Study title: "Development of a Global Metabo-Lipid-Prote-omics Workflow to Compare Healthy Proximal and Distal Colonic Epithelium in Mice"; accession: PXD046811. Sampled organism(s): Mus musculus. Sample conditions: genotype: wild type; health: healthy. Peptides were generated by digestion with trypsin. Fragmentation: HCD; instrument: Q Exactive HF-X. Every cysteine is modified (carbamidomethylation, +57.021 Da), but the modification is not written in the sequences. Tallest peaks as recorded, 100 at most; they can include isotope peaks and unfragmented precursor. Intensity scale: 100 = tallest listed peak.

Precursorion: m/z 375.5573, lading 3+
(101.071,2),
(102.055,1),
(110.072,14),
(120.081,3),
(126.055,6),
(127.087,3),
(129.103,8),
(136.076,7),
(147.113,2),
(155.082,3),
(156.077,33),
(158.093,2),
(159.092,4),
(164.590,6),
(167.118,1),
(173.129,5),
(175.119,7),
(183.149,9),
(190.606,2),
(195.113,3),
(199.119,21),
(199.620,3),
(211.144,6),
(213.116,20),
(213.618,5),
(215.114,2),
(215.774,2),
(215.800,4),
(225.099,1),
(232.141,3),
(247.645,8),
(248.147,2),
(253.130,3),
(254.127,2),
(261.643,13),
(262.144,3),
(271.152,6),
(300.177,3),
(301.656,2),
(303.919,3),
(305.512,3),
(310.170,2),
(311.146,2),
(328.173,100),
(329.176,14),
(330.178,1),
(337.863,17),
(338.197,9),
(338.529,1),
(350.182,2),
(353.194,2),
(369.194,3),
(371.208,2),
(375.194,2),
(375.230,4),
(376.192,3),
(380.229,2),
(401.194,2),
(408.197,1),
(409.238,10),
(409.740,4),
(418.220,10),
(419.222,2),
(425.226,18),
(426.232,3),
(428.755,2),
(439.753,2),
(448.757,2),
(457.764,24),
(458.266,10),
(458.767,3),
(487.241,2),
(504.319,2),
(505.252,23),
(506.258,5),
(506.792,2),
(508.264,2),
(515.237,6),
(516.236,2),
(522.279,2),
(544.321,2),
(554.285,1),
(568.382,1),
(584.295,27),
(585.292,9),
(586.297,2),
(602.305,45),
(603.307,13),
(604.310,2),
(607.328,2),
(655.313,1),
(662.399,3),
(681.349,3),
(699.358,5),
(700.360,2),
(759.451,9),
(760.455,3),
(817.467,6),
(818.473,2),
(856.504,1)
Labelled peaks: y1 (156.077); y3 (371.208); y4 (508.264); y5 (607.328); y7 (817.467); y7^2+ (409.238); y8^2+ (457.764); y8^3+ (305.512); y9^3+ (337.863); b2 (211.144); y3-18 (353.194); y8-18^2+ (448.757); a2 (183.149); immonium H (110.072); y9^3+ iso1 (338.197); y9^3+ iso2 (338.529); y7^2+ iso1 (409.740); y8^2+ iso1 (458.266); y8^2+ iso2 (458.767); y7 iso1 (818.473)
Top candidate: IPPPLVHSKH
Conf.: near certain
Modifications: none
Formula: C53H85N15O12
Monoisotopic mass: 1123.6502 Da
Bond coverage: 7 of 9
From protein: Creatine kinase U-type, mitochondrial (Ckmt1, P30275)
Position in protein: 409-418
Observed mass: 1123.650 Da
Apparently also in the isolation window: NRGPPPSWGR, charge 3, m/z 375.20; its peaks: y1 (175.119); y2 (232.141); b2 (271.152); b3 (328.173); y3 (418.220); b4 (425.226); y4 (505.252); b5 (522.279); y5 (602.305); y6 (699.358)